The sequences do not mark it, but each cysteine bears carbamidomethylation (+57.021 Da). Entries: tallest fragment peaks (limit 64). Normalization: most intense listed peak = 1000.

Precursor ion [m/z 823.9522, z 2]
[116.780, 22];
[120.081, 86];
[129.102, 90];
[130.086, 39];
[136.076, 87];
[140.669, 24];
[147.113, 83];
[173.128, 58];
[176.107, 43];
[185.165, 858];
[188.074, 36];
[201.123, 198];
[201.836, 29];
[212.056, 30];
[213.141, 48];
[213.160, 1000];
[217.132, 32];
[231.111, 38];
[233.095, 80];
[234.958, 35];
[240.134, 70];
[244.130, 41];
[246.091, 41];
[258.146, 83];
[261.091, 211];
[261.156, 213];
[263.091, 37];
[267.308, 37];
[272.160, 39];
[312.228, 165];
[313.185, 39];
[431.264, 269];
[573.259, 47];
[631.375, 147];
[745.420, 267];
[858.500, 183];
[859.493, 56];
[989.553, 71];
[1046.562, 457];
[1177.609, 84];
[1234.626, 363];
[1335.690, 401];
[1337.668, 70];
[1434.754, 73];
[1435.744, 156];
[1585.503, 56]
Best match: IVVTGMGMINSLGLNK
Probability: 99%
Elemental formula: C71H127N19O21S2 | Theoretical neutral mass: 1645.8895 Da | Error: +0.2 ppm | Bonds covered: 12 of 15 | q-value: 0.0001 | Residues whose order the peaks leave open: I1-V2, S11-L12, G13-L14
Fragment matches:
* 213.160 = b2
* 185.165 = a2
* 1046.562 = y10
* 1335.690 = y13
* 1234.626 = y12
* 431.264 = y4
* 745.420 = y7
* 261.156 = y2
* 201.123 = internal-VT
* 858.500 = y8
* 312.228 = b3
* 631.375 = y6
* 129.102 = y1-H2O
* 1177.609 = y11
* 258.146 = internal-VTG
* 147.113 = y1
* 1434.754 = y14
* 989.553 = y9
* 240.134 = internal-VTG-H2O
* 173.128 = internal-VT-CO
* 244.130 = y2-NH3
* 246.091 = internal-GMG
* 130.086 = y1-NH3

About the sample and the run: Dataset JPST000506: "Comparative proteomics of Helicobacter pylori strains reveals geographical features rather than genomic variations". Experimental condition: organism: Helicobacter pylori. Proteins were digested with trypsin.